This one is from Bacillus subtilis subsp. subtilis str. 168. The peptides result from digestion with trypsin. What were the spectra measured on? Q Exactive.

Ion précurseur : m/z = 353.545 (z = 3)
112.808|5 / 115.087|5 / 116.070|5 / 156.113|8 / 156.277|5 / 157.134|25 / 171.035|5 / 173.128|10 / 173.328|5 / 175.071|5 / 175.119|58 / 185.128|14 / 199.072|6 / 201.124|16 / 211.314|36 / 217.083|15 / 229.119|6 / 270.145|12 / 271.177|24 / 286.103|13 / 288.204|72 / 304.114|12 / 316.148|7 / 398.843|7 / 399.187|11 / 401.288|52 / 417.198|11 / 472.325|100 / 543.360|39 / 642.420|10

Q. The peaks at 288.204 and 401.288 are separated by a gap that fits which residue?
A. The gap equals 113.084 and corresponds to leucine or isoleucine (L/I), which has a residue mass of 113.084.

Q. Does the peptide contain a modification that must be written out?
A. No reportable modification.

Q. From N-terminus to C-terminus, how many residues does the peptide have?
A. 10 residues long.

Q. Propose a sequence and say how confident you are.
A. LSSEVAAILR (confidence 0.99)

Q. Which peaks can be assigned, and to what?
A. y1 (175.12); y2 (288.20); y3 (401.29); y4 (472.33); y5 (543.36); b2 (201.12); b4 (417.20); y2-NH3 (271.18); b3-H2O (270.15); b4-H2O (399.19); a2 (173.13); AI-CO internal (157.13); SS internal (175.07); AI internal (185.13); SE-H2O internal (199.07); SE internal (217.08); EV internal (229.12); SSE-H2O internal (286.10); SSE internal (304.11); SEV internal (316.15)

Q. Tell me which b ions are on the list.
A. b2 and b4.

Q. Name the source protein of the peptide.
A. Large ribosomal subunit protein uL13 (rplM, P70974), residues 29 to 38.

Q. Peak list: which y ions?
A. y1, y2, y3, y4 and y5.

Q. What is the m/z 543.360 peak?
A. m/z: 543.360 | Ion: y5 | Description: the last 5 residues (AAILR), charge 1+